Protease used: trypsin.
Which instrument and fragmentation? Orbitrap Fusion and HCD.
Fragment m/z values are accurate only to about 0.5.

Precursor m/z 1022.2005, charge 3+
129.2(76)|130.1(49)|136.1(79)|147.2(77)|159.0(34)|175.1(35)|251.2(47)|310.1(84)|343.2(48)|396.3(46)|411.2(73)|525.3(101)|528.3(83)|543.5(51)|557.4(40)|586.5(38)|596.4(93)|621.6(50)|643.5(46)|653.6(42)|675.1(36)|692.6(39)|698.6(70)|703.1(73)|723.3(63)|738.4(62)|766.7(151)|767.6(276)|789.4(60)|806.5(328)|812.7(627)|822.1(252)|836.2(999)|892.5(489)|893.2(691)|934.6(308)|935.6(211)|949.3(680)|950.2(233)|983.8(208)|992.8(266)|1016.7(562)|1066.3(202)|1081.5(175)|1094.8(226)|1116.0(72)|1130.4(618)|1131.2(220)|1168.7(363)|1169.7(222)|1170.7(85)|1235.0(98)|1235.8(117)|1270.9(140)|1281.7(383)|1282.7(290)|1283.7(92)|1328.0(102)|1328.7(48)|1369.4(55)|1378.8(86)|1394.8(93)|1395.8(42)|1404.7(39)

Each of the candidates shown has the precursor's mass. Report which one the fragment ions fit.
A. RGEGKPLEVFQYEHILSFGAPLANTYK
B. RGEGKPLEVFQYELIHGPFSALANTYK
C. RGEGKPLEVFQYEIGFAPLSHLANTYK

RGEGKPLEVFQYEHILSFGAPLANTYK, choice A. Matched b and y ions per candidate: 30 for A, 20 for B and 18 for C.

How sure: high
Fragment assignments:
mz,ion
147.2,y1
310.1,y2
411.2,y3
525.3,y4
596.4,y5
806.5,y7
934.6,y9
1081.5,y10
1168.7,y11
1281.7,y12
1394.8,y13
766.7,y14 2+
343.2,b3
528.3,b5
738.4,b7
557.4,b10 2+
621.6,b11 2+
1404.7,b12
767.6,b13 2+
836.2,b14 2+
892.5,b15 2+
949.3,b16 2+
992.8,b17 2+
1066.3,b18 2+
1094.8,b19 2+
1130.4,b20 2+
1235.0,b22 2+
1270.9,b23 2+
1328.0,b24 2+
789.4,y7-NH3
822.1,y15-H2O 2+
983.8,b17-H2O 2+
1369.4,b25-H2O 2+
136.1,imm(Y)
935.6,y9 isotope
1169.7,y11 isotope
1282.7,y12 isotope
1395.8,y13 isotope